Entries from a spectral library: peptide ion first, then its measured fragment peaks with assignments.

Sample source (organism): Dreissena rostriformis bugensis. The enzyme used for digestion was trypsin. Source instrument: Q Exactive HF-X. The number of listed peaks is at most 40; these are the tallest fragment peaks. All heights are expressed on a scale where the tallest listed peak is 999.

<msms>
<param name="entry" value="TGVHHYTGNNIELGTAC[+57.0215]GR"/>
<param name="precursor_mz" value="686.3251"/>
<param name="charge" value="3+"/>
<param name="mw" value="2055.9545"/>
<m_z>110.071 129.102 136.076 152.057 166.086 175.119 215.138 230.084 247.111 283.144 327.129 392.171 463.207 474.256 484.223 518.732 527.245 532.258 532.732 541.243 563.772 564.261 575.275 583.786 597.786 621.276 653.291 662.305 677.302 695.324 734.360 796.376 800.415 845.390 863.402 873.403 967.437 1029.499 1081.478 1126.535</m_z>
<y>84 130 106 174 498 84 100 93 156 116 167 96 155 149 282 164 160 150 196 901 240 283 149 99 176 999 119 85 72 127 690 92 290 162 840 96 170 105 293 436</y>
<ann>"immonium H" "" "immonium Y" "" "" "y1" "" "" "" "" "" "y3" "y4" "" "b9 2+" "" "" "b5" "b10-NH3 2+" "b10 2+" "" "y5" "" "" "b11 2+" "y6" "" "b12 2+" "" "b6" "y7" "b7" "" "y8-H2O" "y8" "" "b9" "" "b10" ""</ann>
</msms>
Match confidence: 99%